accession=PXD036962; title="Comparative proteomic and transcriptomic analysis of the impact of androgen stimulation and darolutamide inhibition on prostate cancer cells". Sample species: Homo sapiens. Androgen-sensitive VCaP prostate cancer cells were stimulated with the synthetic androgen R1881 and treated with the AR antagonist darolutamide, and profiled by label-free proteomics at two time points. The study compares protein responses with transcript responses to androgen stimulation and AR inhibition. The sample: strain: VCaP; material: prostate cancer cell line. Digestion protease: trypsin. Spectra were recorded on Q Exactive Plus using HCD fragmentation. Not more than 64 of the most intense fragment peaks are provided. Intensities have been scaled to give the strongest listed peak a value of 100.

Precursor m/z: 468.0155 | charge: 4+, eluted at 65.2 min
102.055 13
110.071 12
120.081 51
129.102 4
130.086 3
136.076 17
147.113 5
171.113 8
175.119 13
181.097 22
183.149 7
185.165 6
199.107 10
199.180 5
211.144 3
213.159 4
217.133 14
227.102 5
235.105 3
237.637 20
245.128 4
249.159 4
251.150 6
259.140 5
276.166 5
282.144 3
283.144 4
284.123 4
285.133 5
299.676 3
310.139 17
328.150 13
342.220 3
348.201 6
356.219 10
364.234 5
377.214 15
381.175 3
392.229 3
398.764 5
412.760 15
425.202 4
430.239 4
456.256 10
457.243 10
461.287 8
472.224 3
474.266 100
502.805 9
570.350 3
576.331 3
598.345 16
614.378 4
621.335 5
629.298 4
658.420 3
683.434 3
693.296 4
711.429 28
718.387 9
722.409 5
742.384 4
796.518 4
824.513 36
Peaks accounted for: {"102.055": "Imm-E", "110.071": "Imm-H", "120.081": "Imm-F", "171.113": "int. PT-CO", "175.119": "y1+", "181.097": "int. PT-H2O", "183.149": "a2+", "199.107": "int. PT", "211.144": "b2+", "217.133": "int. PF-CO", "227.102": "int. EP", "237.637": "y4++", "245.128": "int. PF", "251.150": "int. LH", "259.140": "y2-NH3+", "276.166": "y2+", "299.676": "b5++", "310.139": "int. PTE-H2O", "328.150": "int. PTE", "348.201": "b3+", "356.219": "b6++", "364.234": "int. LHL", "377.214": "y3+", "412.760": "b7++", "425.202": "int. PTEP", "456.256": "y4-H2O+", "457.243": "y4-NH3+", "461.287": "b4+", "474.266": "y4+", "502.805": "b9-H2O++", "570.350": "a5+", "576.331": "b10++", "598.345": "b5+", "621.335": "y5+", "683.434": "a6+", "711.429": "b6+", "718.387": "y6+", "796.518": "a7+", "824.513": "b7+"}
Best match: PLHLHIIPTEPFPTTR - 99%
Chemical formula: C88H137N23O22
Monoisotopic mass: 1868.0309 Da
Error: +1.1 ppm
Backbone bonds with an ion: 12 of 15
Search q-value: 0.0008
Protein's organism: Homo sapiens
Observed mass: 1868.033 Da
Order taken from the database: P1-L2, P8-E10